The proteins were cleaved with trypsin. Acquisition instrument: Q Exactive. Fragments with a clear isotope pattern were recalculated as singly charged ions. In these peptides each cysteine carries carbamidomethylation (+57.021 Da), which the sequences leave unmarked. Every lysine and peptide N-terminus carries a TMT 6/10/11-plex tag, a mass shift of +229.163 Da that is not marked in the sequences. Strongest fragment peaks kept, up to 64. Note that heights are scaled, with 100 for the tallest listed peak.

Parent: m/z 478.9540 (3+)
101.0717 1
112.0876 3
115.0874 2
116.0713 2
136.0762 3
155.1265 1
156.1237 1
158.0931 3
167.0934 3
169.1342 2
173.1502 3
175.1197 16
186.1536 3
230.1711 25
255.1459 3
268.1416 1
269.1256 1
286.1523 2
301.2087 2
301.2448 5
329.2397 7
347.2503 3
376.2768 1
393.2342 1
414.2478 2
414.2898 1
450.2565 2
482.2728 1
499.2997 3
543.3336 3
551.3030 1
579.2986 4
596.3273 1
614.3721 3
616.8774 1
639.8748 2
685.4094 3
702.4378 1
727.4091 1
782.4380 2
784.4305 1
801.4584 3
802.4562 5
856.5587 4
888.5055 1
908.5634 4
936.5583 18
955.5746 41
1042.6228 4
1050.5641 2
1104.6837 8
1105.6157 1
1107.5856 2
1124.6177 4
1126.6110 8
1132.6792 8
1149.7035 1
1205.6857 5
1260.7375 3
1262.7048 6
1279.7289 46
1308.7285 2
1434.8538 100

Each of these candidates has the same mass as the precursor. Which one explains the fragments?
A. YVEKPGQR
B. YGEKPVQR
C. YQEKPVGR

B, YGEKPVQR. Per candidate, the matched b and y ions number 5 for A, 10 for B and 4 for C.

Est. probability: 99%
Fragment assignments: 175.1197 [y1], 499.2997 [y4], 856.5587 [y5], 1042.6228 [y7], 393.2342 [b1], 450.2565 [b2], 579.2986 [b3], 936.5583 [b4], 1132.6792 [b6], 1260.7375 [b7], 158.0931 [y1-NH3], 286.1523 [y2-NH3], 482.2728 [y4-NH3], 551.3030 [a3], 908.5634 [a4], 1104.6837 [a6], 1434.8538 [p], 101.0717 [Imm-Q], 112.0876 [Imm-R-NH3], 136.0762 [Imm-Y], 230.1711 [tag ion]